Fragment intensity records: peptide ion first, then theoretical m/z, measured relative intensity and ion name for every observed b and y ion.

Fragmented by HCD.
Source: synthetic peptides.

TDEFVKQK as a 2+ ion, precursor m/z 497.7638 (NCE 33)
BEGIN PEAKS
[147.11:33] y1
[217.08:100] b2
[275.17:28] y2
[325.21:5] y5++
[346.12:41] b3
[389.73:14] y6++
[403.27:51] y3
[447.24:18] y7++
[493.19:13] b4
[502.33:39] y4
[592.26:3] b5
[649.40:47] y5
[778.45:45] y6
[848.41:9] b7
[893.47:21] y7
END PEAKS

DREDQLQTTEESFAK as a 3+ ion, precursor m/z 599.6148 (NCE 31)
BEGIN PEAKS
[147.11:12] y1
[218.15:7] y2
[272.14:2] b2
[322.64:10] b5++
[365.22:6] y3
[379.18:6] b6++
[401.18:3] b3
[406.20:2] y7++
[443.21:2] b7++
[452.25:13] y4
[493.73:4] b8++
[516.20:25] b4
[581.29:17] y5
[644.26:100] b5
[710.34:22] y6
[757.35:39] b6
[811.38:26] y7
[885.41:15] b7
[912.43:41] y8
[986.45:3] b8
[1040.49:8] y9
END PEAKS

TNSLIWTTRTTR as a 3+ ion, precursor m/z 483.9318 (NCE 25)
BEGIN PEAKS
[216.10:15] b2
[303.13:4] b3
[368.21:4] y6++
[461.25:32] y7++
[517.79:55] y8++
[574.33:22] y9++
[617.85:100] y10++
[674.87:16] y11++
END PEAKS

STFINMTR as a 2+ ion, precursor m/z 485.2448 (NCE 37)
BEGIN PEAKS
[175.12:21] y1
[189.09:19] b2
[276.17:8] y2
[336.16:3] b3
[407.21:13] y3
[521.25:100] y4
[634.33:78] y5
[781.40:68] y6
[882.45:1] y7
END PEAKS